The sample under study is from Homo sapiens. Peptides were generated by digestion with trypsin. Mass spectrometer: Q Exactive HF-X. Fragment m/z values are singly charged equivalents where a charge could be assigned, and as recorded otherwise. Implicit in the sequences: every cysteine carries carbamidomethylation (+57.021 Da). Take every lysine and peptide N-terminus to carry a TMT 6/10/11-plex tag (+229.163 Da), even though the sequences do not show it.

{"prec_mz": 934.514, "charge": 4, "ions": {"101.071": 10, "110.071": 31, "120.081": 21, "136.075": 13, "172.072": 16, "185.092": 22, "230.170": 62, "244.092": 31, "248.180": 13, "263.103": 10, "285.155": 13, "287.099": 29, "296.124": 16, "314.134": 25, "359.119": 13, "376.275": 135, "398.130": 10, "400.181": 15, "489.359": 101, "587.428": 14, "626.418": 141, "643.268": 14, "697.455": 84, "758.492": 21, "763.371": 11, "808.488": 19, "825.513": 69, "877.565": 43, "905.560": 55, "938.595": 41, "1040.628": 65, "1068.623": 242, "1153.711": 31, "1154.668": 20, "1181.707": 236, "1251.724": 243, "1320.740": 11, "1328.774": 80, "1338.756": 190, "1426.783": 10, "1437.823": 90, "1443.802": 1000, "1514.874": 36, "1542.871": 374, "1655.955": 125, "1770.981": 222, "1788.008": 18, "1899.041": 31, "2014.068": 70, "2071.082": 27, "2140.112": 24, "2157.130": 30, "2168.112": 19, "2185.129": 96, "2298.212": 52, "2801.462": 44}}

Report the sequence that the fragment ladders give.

The neutral mass of the precursor (m/z 934.514, 4+) is 3734.027 Da.

The y series goes from the C-terminus, and its starting value is water plus a proton (19.018):
y1 376.275: +357.257 = K(+229.16)
y2 489.359: +113.084 = L/I
y3 626.418: +137.059 = H
y4 697.455: +71.037 = A
y5 825.513: +128.058 = Q
y6 938.595: +113.082 = L/I
y8 1154.668: +216.073 = possibly D + T, or E + S
y9 1251.724: +97.056 = P
y10 1338.756: +87.032 = S
y11 1437.823: +99.067 = V
Going from the last y ion to the whole peptide (MH+): 2297.21 = an unresolved gap

From a start of one proton (1.007), the b ions read from the N-terminal end:
b1 587.428: +586.421 = K(+229.16) with the terminal +229.16
b3 758.492: +171.064 = possibly G + N
b4 905.560: +147.068 = F
b5 1068.623: +163.063 = Y
b6 1181.707: +113.084 = L/I
b7 1328.774: +147.067 = F
b8 1443.802: +115.028 = D
b9 1542.871: +99.069 = V
b10 1655.955: +113.084 = L/I
b11 1770.981: +115.026 = D
b12 1899.041: +128.060 = Q
b13 2014.068: +115.027 = D
b14 2071.082: +57.014 = G
b15 2185.129: +114.047 = N
b16 2298.212: +113.083 = L/I

Sequence with mass gaps: K{171.064}FYLFDVLDQDGNLVSP{216.073}LQAHLK. L = Leu or Ile.

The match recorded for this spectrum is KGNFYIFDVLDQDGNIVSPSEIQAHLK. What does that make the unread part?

The gap of 171.064 is GN, calculated 171.064.
The gap of 216.073 is SE, calculated 216.075.
The whole peptide comes to 3734.029 Da, against 3734.027 measured.

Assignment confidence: 0.99
What each peak is: 101.071 immonium Q | 110.071 immonium H | 120.081 immonium F | 136.075 immonium Y | 172.072 int GN | 185.092 int SP | 230.170 whole tag | 244.092 int DQ | 263.103 int FD | 285.155 int GNI | 287.099 int DGN | 296.124 int PSE-H2O | 314.134 int PSE | 359.119 int DQD | 376.275 y1 | 400.181 int DGNI | 489.359 y2 | 587.428 b1 | 626.418 y3 | 697.455 y4 | 758.492 b3 | 808.488 y5-NH3 | 825.513 y5 | 877.565 a4 | 905.560 b4 | 938.595 y6 | 1040.628 a5 | 1068.623 b5 | 1153.711 a6 | 1154.668 y8 | 1181.707 b6 | 1251.724 y9 | 1320.740 y10-H2O | 1328.774 b7 | 1338.756 y10 | 1426.783 b8-NH3 | 1437.823 y11 | 1443.802 b8 | 1514.874 a9 | 1542.871 b9 | 1655.955 b10 | 1770.981 b11 | 1899.041 b12 | 2014.068 b13 | 2071.082 b14 | 2157.130 a15 | 2168.112 b15-NH3 | 2185.129 b15 | 2298.212 b16